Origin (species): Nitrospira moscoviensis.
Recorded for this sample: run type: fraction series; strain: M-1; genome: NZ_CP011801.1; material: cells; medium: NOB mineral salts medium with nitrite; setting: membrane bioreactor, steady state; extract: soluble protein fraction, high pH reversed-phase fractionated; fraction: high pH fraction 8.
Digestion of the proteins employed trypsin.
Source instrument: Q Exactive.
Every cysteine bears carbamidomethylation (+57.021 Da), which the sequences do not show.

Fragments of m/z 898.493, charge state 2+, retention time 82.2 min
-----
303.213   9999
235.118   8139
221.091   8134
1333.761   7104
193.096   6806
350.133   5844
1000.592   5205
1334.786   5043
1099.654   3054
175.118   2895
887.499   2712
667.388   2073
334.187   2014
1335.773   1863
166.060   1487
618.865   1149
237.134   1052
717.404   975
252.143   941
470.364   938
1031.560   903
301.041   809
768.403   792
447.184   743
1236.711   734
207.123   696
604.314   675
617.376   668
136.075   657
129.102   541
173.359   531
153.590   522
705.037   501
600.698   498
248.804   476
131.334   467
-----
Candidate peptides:
1. GYEIPHVIGLLWDKR [99%]
Chemical formula: C85H130N22O21 | Calculated monoisotopic mass: 1794.9781 Da | Share of listed intensity explained: 81% | From protein: ATP citrate lyase, alpha subunit (aclA, A0A0K2G940) | Measured neutral mass: 1794.971 Da | Stretches of unproven order: G1-Y2, G9-L10, W12-D13
Peak assignments:
mz,ion
175.118,y1
303.213,y2
604.314,y4
717.404,y5
887.499,y7
1000.592,y8
1099.654,y9
1236.711,y10
618.865,y10^2
1333.761,y11
667.388,y11^2
221.091,b2
350.133,b3
193.096,a2
207.123,internal PH-28
235.118,internal PH
237.134,internal HV
334.187,internal PHV
617.376,internal PHVIGL
136.075,immonium Y